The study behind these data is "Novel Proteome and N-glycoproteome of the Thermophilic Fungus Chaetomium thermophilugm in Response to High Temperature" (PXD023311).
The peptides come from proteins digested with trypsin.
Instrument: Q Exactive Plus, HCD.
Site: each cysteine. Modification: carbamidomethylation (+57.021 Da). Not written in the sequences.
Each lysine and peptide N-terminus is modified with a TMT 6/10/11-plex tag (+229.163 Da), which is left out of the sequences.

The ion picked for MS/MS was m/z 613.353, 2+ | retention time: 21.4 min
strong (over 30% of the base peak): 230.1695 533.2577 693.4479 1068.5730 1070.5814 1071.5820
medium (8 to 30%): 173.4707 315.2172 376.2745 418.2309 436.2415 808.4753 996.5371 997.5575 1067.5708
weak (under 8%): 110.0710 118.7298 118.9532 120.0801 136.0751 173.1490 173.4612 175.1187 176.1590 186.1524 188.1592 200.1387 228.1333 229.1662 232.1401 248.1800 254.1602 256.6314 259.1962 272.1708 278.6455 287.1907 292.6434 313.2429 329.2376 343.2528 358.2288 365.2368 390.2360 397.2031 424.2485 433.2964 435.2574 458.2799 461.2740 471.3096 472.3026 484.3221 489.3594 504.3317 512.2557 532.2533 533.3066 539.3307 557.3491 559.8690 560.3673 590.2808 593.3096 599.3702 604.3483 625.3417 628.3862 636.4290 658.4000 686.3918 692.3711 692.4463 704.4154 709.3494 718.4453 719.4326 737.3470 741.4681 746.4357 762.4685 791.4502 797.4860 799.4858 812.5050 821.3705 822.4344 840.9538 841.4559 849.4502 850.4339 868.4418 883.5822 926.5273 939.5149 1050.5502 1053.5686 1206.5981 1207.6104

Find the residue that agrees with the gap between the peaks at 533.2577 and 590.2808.
The match is glycine (G): gap 57.0231, residue mass 57.0215.

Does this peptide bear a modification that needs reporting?
Yes, this peptide carries deamidation on N3.

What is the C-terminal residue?
Lysine (K).

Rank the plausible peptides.
* GMN(deam)GFIK: 99%

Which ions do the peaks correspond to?
m/z 533.2577: b(3)
m/z 693.4479: y(4)
m/z 230.1695: cleaved tag
m/z 376.2745: y(1)
m/z 808.4753: y(5)
m/z 418.2309: b(2)
m/z 489.3594: y(2)
m/z 737.3470: b(5)
m/z 850.4339: b(6)
m/z 390.2360: a(2)
m/z 287.1907: b(1)
m/z 939.5149: y(6)
m/z 590.2808: b(4)
m/z 636.4290: y(3)
m/z 822.4344: a(6)
m/z 709.3494: a(5)
m/z 604.3483: precursor-H2O++
m/z 120.0801: imm(F)
m/z 791.4502: y(5)-NH3
m/z 259.1962: a(1)